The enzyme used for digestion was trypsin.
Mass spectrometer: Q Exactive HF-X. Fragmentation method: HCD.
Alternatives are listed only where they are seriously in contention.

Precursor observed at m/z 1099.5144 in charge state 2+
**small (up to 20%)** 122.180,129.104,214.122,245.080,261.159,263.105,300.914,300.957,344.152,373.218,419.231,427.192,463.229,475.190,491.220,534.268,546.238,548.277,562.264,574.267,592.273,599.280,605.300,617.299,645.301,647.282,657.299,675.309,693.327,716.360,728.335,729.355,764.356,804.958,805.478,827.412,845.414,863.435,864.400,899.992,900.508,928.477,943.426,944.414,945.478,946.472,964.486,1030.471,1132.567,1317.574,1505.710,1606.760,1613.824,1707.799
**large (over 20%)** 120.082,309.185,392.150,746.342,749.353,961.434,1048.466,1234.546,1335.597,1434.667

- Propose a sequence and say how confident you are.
  FDEVTTAVTWSPDGSGESANK
Reliability: confident

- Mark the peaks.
  1048.466 y11, 1335.597 y13, 961.434 y10, 1234.546 y12, 1434.667 y14, 392.150 b3, 749.353 y8, 746.342 b7-H2O, 120.082 Imm-F, 491.220 b4, 764.356 b7, 1505.710 y15, 263.105 b2, 419.231 y4, 1606.760 y16, 1707.799 y17, 261.159 y2, 605.300 y6, 845.414 b8-H2O, 675.309 b6-H2O, 592.273 b5, 946.472 b9-H2O, 863.435 b8, 344.152 internal DEV, 245.080 internal DE, 129.104 y1-H2O, 944.414 y10-NH3, 1317.574 y13-H2O, 548.277 y5, 943.426 y10-H2O

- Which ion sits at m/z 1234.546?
  m/z 1234.546 is identified as y12, representing the last 12 residues (WSPDGSGESANK), charge 1+.

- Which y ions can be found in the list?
  y2, y4, y5, y6, y8, y10, y11, y12, y13, y14, y15, y16 and y17.

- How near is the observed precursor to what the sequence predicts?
  By calculation the m/z is 1099.4978, which means an error of +15.1 ppm.